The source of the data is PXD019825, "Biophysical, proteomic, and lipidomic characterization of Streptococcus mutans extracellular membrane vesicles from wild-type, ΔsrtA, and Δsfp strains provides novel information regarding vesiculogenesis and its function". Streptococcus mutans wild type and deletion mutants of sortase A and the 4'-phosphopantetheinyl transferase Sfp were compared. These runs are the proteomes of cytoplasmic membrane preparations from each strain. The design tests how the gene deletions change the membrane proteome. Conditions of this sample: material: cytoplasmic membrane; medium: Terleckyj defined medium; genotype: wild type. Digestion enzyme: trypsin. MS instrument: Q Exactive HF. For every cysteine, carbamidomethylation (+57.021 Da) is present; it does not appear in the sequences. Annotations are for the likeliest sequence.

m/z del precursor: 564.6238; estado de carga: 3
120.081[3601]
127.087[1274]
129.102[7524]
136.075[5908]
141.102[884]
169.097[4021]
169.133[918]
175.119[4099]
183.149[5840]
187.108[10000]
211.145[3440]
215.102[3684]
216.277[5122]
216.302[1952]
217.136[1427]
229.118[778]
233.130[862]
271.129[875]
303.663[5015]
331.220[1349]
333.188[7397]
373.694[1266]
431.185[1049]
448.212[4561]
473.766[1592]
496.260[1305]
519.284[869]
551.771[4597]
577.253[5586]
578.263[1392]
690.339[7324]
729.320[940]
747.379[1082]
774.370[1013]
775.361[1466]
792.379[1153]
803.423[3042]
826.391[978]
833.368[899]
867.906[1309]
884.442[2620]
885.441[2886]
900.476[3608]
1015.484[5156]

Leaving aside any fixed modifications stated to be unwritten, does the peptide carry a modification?
Yes. On the peptide: deamidation on N12.

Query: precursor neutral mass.
First m/z − 1.00728, then × 3: 1690.850 Da.

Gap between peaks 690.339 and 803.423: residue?
The two peaks differ by 113.084; this matches leucine or isoleucine (L/I), residue mass 113.084.

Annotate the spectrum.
{"136.08": "immonium Y", "175.12": "y1", "333.19": "y3", "431.19": "y4-NH3", "448.21": "y4", "577.25": "y5", "690.34": "y6", "774.37": "b7-H2O", "775.36": "b7-NH3", "792.38": "b7", "803.42": "y7", "900.48": "y8"}

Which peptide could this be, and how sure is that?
{"QTDKGYVPILEN(deam)GTR": "near certain, 99%"}